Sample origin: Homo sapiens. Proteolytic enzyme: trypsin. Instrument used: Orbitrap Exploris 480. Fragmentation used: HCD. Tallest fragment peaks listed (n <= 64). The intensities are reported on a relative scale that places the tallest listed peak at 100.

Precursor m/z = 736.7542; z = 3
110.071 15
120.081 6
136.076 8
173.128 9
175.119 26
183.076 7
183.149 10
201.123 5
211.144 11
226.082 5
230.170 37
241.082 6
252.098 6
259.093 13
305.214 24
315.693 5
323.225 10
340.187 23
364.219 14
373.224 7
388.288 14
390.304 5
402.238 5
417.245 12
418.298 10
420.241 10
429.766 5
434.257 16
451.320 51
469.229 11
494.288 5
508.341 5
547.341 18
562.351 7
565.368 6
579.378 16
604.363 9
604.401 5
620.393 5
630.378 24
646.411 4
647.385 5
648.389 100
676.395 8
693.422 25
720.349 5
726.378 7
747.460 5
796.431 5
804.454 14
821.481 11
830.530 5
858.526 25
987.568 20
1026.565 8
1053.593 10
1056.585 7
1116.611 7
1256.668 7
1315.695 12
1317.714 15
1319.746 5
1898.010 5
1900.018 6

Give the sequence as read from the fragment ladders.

A precursor at m/z 736.7542 with charge 3+ means a neutral mass of 2207.241 Da.

The y series is read from the C-terminus and starts from water plus a proton (19.018):
y1 451.320: +432.302 = K(+304.21)
y2 579.378: +128.058 = Q
y3 693.422: +114.044 = N
y4 821.481: +128.059 = Q
Difference between MH+ and the last y ion: 1386.77 = unidentified residues

b series, reading in from the N-terminus, initial value a proton (1.007):
b1 434.257: +433.250 = E with the terminal +304.21
b2 547.341: +113.084 = L/I
b3 648.389: +101.048 = T
b5 858.526: +210.137 = a gap that may be L/I + P (this step gives no order)
b6 987.568: +129.042 = E
b7 1116.611: +129.043 = E

Joining the ladders at b 1116.611 and y 821.481: 271.16 = unidentified residues

Combined: [TMTpro]-ELT{210.137}EE{271.16}QNQK[TMTpro]. These steps give only the mass of each gap. Leu and Ile weigh the same, so both are written L.

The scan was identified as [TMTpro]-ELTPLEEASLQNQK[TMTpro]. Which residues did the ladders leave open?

The gap of 210.137 is PL, calculated 210.137.
The gap of 271.16 is ASL, calculated 271.153.
Calculated mass 2207.229 Da; observed 2207.241 Da.

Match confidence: good
Annotation: 173.128 int. SL-CO, 183.149 int. PL-CO, 201.123 int. SL, 211.144 int. PL, 241.082 int. EE-H2O, 259.093 int. EE, 305.214 intact tag, 340.187 int. PLE, 434.257 b1, 451.320 y1, 469.229 int. PLEE, 547.341 b2, 562.351 y2-NH3, 579.378 y2, 620.393 a3, 630.378 b3-H2O, 648.389 b3, 676.395 y3-NH3, 693.422 y3, 804.454 y4-NH3, 821.481 y4, 830.530 a5, 858.526 b5, 987.568 b6, 1116.611 b7, 1256.668 b9-H2O
Likely co-fragmented peptide: [TMTpro]-DILTPPDLER/2 at m/z 736.92, with 175.119 y1, 417.245 y3, 646.411 b3, 726.378 y6, 747.460 b4, 1053.593 y9, 1056.585 b7